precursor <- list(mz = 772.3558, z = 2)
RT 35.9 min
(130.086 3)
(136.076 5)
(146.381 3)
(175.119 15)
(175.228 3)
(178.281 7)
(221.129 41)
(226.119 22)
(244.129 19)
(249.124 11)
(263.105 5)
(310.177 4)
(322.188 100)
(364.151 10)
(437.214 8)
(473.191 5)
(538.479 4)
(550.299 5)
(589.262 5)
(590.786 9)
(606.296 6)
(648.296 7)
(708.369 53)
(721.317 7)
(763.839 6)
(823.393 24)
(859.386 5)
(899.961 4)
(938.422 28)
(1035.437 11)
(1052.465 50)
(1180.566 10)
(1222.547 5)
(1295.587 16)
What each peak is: 175.119 y(1) +R, 322.188 y(2) +F, 437.214 y(3) +D, 550.299 y(4) +I, 708.369 y(6) +GT, 823.393 y(7) +D, 938.422 y(8) +D, 1052.465 y(9) +N, 1180.566 y(10) +K, 590.786 y(10)++, 1295.587 y(11) +D, 648.296 y(11)++, 249.124 b(2) +TF, 364.151 b(3) +D, 721.317 b(6) +KND, 1035.437 y(9)-NH3, 589.262 b(5)-NH3, 221.129 a(2), 763.839 precursor-NH3++, 244.129 internal DK, 263.105 internal FD
Possible identities:
#1 TFDKNDDGTIDFR	0.99
Formula: C66H98N18O25
Explained intensity: 85%
Cleavages seen: 10 of 12
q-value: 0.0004
Precursor neutral mass: 1542.697 Da
Stretches of unproven order: T1-F2, G8-T9

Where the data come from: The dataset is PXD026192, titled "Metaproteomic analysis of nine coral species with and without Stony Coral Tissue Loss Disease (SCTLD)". Conditions of this sample: organism: Pseudodiploria strigosa; material: coral nubbin (tissue with skeleton). Protein digestion was performed with trypsin. For these measurements the instrument was Orbitrap Fusion Lumos.